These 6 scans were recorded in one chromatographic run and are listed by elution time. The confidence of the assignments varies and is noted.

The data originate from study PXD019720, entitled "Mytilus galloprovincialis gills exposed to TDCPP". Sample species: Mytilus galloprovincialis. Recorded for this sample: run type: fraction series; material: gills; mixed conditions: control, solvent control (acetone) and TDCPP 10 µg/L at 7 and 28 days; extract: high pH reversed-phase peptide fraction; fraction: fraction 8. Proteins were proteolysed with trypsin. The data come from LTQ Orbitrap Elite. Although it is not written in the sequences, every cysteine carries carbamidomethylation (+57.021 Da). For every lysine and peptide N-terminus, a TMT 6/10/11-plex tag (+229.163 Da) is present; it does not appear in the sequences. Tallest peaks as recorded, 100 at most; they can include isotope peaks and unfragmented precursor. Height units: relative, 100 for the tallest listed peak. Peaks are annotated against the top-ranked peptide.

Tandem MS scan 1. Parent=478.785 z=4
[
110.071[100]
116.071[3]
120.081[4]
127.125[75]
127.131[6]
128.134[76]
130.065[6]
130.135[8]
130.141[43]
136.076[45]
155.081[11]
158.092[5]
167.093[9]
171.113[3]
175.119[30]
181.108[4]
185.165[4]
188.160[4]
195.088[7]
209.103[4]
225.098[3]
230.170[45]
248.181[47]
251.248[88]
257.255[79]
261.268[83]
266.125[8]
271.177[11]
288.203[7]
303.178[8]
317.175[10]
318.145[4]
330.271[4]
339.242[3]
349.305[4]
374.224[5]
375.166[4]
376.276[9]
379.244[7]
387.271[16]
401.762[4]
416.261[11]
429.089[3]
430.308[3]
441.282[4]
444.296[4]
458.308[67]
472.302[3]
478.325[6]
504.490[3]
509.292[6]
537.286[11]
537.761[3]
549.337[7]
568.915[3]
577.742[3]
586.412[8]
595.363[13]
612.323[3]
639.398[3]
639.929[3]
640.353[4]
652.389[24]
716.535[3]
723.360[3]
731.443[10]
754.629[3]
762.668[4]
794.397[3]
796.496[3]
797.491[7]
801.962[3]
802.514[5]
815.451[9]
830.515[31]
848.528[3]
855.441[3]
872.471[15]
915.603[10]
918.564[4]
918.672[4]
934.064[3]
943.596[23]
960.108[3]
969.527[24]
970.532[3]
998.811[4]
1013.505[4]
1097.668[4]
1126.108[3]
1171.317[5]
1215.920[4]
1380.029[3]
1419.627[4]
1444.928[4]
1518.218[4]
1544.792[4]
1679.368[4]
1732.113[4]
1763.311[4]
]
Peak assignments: 120.081 is imm. F | 127.125 is tag reporter | 127.131 is tag reporter | 128.134 is tag reporter | 130.135 is tag reporter | 130.141 is tag reporter | 136.076 is imm. Y | 158.092 is y1-17 | 175.119 is y1 | 230.170 is tag ion | 271.177 is y2-17 | 288.203 is y2 | 401.762 is b3^2+ | 458.308 is b4^2+ | 802.514 is b3 | 915.603 is b4
First choice: KNTLDYFQRLR - toss-up, 40%
Neutral mass: 1911.111 Da

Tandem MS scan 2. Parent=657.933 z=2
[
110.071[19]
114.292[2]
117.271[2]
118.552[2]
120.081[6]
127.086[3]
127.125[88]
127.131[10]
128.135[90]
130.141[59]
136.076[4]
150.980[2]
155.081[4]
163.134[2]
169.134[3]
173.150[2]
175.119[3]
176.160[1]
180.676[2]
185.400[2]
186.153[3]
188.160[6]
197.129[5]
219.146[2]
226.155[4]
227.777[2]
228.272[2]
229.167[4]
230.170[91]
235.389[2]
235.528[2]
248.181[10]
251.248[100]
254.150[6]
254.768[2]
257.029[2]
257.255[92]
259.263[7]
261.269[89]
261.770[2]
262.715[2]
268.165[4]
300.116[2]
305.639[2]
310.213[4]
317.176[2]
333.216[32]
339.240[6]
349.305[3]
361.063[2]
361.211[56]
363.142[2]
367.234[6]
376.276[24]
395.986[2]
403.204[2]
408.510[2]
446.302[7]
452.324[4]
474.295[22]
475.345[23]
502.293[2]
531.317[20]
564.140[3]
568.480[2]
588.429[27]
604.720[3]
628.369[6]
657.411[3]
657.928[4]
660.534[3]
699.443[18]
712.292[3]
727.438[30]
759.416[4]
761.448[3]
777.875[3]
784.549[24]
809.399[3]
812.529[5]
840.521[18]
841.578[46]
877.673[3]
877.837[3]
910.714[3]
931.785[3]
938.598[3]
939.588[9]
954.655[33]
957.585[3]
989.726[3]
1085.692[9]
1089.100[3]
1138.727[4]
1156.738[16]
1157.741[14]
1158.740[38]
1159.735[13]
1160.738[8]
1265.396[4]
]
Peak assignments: 127.125 is tag reporter | 127.131 is tag reporter | 128.135 is tag reporter | 130.141 is tag reporter | 230.170 is tag ion | 254.150 is internal GPV | 268.165 is internal IGP | 310.213 is internal PVL | 333.216 is a1 | 361.211 is b1 | 367.234 is internal IGPV | 376.276 is y1 | 446.302 is a2 | 474.295 is b2 | 475.345 is y2 | 531.317 is b3 | 588.429 is y3 | 628.369 is b4 | 699.443 is a5 | 727.438 is b5 | 784.549 is y5 | 812.529 is a6 | 840.521 is b6 | 841.578 is y6 | 939.588 is b7 | 954.655 is y7
First choice: MIGPVLVK - near certain, 99%
Mods: only the fixed ones; Bond coverage: 7 of 7; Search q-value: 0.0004; Protein match: Prefoldin 6 subunit (AM593_07439, A0A3R5Q1M5); Residues: 37-44; Species: Mytilus galloprovincialis; Neutral mass: 1313.851 Da

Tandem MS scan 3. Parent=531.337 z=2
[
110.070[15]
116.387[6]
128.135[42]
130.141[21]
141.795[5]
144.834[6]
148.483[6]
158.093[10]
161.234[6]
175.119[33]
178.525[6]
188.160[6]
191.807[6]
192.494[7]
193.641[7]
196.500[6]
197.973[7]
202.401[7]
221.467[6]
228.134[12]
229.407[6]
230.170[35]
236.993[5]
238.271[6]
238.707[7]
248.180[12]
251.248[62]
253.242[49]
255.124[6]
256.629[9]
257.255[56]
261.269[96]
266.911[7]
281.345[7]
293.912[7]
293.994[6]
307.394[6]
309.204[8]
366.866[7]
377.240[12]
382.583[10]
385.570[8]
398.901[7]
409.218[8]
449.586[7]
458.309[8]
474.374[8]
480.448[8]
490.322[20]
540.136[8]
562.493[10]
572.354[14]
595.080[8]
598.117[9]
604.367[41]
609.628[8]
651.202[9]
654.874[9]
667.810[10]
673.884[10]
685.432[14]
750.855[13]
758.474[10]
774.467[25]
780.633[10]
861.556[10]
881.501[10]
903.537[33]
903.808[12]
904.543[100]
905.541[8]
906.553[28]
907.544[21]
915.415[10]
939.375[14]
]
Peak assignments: 128.135 is tag reporter | 130.141 is tag reporter | 158.093 is y1-17 | 175.119 is y1 | 230.170 is tag ion | 377.240 is b1 | 458.309 is y4 | 490.322 is b2 | 572.354 is y5 | 604.367 is b3 | 685.432 is y6 | 774.467 is b5
First choice: FINLGLR - toss-up, 55%
Neutral mass: 1060.659 Da

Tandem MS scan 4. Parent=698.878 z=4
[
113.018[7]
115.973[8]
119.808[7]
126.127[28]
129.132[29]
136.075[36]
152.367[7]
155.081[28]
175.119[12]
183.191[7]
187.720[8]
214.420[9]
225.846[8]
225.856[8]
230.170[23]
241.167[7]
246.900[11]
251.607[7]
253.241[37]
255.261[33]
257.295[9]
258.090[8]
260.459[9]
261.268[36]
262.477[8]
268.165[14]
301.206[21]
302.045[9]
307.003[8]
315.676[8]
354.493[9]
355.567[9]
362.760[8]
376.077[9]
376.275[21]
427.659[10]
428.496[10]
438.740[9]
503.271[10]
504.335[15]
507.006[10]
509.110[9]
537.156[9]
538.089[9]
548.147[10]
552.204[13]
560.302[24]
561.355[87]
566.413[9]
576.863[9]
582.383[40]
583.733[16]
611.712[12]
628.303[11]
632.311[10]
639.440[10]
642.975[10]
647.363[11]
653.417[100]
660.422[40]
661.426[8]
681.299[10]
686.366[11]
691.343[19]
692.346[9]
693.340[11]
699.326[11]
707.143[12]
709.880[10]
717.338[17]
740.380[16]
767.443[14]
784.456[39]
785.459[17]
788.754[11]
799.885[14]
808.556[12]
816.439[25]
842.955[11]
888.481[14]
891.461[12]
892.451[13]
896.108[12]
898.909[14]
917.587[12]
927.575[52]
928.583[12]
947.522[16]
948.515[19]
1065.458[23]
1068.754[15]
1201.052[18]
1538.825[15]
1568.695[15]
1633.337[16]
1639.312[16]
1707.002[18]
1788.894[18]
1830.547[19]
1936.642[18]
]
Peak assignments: 126.127 is tag reporter | 129.132 is tag reporter | 136.075 is imm. Y | 230.170 is tag ion | 268.165 is internal GLP | 301.206 is b1 | 376.275 is y1 | 504.335 is y2 | 561.355 is y3 | 582.383 is b4 | 653.417 is b5 | 660.422 is y4 | 661.426 is y4 M+1 | 784.456 is b6 | 785.459 is b6 M+1 | 927.575 is y7 | 928.583 is y7 M+1 | 947.522 is b7
First choice: APIAAMYSSPGPCYGLPGLVGQK - very likely, 90%
Mods: only the fixed ones; Bond coverage: 10 of 22; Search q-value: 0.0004; Protein match: Outer dense fiber protein 3 (MGAL_10B080979, A0A8B6DGA0); Residues: 10-32; Species: Mytilus galloprovincialis; Neutral mass: 2791.483 Da

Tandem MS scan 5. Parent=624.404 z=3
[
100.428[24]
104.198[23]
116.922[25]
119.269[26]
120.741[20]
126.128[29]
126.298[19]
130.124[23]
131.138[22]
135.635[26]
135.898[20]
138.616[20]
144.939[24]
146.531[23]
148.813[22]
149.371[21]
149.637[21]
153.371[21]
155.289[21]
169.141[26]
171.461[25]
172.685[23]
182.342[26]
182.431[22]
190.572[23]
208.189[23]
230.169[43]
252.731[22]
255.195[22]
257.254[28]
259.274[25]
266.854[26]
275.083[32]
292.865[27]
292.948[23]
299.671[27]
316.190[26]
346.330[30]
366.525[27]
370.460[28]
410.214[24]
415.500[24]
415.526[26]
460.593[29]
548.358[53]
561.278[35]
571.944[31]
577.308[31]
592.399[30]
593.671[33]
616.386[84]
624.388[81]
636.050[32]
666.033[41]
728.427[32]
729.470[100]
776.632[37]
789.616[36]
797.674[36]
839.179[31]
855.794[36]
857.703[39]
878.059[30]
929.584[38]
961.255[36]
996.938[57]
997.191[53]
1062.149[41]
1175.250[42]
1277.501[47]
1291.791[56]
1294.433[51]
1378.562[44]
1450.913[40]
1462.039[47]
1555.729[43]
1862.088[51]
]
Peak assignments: 126.128 is tag reporter | 131.138 is tag reporter | 230.169 is tag ion | 548.358 is y3 | 616.386 is b4 | 729.470 is b5 | 929.584 is b7
First choice: TLATLISAIPLTAK - very likely, 90%
Mods: only the fixed ones; Bond coverage: 4 of 13; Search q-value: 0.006; Protein match: Ribose-phosphate pyrophosphokinase (MGAL_10B001490, A0A8B6F652); Residues: 151-164; Species: Mytilus galloprovincialis; Neutral mass: 1870.190 Da

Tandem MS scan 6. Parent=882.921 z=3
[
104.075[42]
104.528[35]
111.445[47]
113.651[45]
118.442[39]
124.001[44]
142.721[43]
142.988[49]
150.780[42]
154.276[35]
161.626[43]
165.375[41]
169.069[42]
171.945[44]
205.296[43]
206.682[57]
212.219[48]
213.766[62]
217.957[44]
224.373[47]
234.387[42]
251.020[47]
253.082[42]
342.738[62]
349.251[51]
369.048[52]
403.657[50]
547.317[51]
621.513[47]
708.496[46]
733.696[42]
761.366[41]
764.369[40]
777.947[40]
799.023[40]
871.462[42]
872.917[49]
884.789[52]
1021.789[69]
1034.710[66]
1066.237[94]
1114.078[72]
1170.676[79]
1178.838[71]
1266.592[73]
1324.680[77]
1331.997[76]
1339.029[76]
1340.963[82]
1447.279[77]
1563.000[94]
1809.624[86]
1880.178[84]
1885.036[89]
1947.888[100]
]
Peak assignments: nothing assigned
First choice: no reliable match
Neutral mass: 2645.741 Da